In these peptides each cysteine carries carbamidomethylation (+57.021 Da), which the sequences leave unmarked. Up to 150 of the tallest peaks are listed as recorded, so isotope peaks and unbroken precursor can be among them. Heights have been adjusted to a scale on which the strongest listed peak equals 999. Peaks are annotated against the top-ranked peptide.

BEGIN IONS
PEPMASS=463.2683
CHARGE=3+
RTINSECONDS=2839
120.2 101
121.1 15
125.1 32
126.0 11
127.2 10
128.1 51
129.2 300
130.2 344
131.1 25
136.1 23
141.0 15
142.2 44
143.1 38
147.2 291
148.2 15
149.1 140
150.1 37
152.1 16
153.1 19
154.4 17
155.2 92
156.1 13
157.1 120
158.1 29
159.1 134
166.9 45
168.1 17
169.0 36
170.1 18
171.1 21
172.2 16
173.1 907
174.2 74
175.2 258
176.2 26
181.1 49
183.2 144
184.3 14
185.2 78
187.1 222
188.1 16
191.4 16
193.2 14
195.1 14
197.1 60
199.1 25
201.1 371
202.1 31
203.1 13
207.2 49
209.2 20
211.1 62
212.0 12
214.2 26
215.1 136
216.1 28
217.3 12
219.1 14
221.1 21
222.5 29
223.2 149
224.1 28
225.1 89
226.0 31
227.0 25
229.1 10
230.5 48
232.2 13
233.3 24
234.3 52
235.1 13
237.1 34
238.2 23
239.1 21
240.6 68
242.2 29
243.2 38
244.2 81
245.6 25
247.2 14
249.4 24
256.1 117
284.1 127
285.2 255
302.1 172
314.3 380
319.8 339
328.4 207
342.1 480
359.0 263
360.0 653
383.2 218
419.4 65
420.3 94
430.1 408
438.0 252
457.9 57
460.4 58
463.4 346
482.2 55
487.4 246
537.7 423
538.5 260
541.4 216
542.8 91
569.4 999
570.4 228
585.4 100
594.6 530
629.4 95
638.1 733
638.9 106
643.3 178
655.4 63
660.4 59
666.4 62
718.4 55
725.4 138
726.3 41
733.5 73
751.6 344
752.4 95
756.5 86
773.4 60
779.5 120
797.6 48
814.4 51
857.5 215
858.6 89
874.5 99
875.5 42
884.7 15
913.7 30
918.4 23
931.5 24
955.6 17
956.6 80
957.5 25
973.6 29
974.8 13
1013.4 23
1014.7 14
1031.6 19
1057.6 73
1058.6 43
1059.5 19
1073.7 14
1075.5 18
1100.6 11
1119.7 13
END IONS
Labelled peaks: y(1)-H2O at 157.1 | a(2) at 173.1 | y(1) at 175.2 | b(2)-H2O at 183.2 | b(2) at 201.1 | b(3) at 314.3 | y(9)+++ at 359.0 | y(7)++ at 438.0 | y(3) at 460.4 | y(8)++ at 487.4 | y(9)++ at 537.7 | b(10)++ at 542.8 | y(10)++ at 594.6 | y(11)++ at 638.1 | y(5)-NH3 at 643.3 | y(5) at 660.4 | y(6)-NH3 at 756.5 | y(6) at 773.4 | y(7)-NH3 at 857.5 | y(7)-NH3 iso1 at 858.6 | y(7) at 874.5 | y(7) iso1 at 875.5 | y(8) at 973.6
Interpretation: LSLTVTLAERER (prob. 99%)
PTMs: none
Mass error: -0.0 ppm
Bond coverage: 10 of 11
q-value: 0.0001
Observed mass: 1386.783 Da

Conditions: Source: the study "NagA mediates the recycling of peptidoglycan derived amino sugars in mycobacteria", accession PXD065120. The origin of the sample is Mycolicibacterium smegmatis. Conditions of this sample: material: whole cells; medium: Middlebrook 7H9; time: mid-exponential phase (OD600 0.8); genotype: wild type. Proteins were subjected to digestion with trypsin. Spectra were acquired on Orbitrap Fusion. Fragments were measured at unit resolution, so match them within 0.5 m/z.